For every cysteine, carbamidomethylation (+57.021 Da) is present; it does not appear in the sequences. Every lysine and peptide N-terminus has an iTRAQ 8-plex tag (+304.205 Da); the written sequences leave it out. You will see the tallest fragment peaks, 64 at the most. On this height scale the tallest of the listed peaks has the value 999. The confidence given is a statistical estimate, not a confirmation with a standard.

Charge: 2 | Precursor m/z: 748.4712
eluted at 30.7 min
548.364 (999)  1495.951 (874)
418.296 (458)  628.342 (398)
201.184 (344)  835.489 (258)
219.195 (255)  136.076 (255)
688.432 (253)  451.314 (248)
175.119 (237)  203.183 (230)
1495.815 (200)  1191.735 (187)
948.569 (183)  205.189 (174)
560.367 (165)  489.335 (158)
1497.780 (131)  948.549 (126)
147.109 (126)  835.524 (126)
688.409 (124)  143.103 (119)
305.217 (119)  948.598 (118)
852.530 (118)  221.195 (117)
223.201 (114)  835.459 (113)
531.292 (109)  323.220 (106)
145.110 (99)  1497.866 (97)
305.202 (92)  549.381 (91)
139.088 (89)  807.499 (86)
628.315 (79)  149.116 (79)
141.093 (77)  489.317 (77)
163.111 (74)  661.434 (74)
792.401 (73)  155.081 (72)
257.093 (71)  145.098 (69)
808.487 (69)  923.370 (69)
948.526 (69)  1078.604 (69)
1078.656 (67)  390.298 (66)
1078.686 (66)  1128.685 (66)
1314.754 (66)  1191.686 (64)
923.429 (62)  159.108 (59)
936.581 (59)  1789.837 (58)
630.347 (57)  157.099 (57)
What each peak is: 451.314 (y1) | 548.364 (y2) | 936.581 (y5) | 1078.656 (y7) | 418.296 (b1) | 489.335 (b2) | 560.367 (b3) | 688.432 (b4) | 835.489 (b5) | 948.569 (b6) | 390.298 (a1) | 807.499 (a5)
Best hit: LAAQFIPK
Match probability: 99%
Elemental formula: C57[13C]14H118N16[15N]2O16
Calculated mass: 1494.9384 Da
Intensity explained: 30%
Backbone bonds with an ion: 7 of 7
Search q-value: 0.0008
Protein's organism: Felis catus
Observed mass: 1494.928 Da

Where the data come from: Source species: Felis catus. The sample: time: 7 days post-infection. Digest: trypsin. The mass spectrometer used for acquisition was TripleTOF 5600.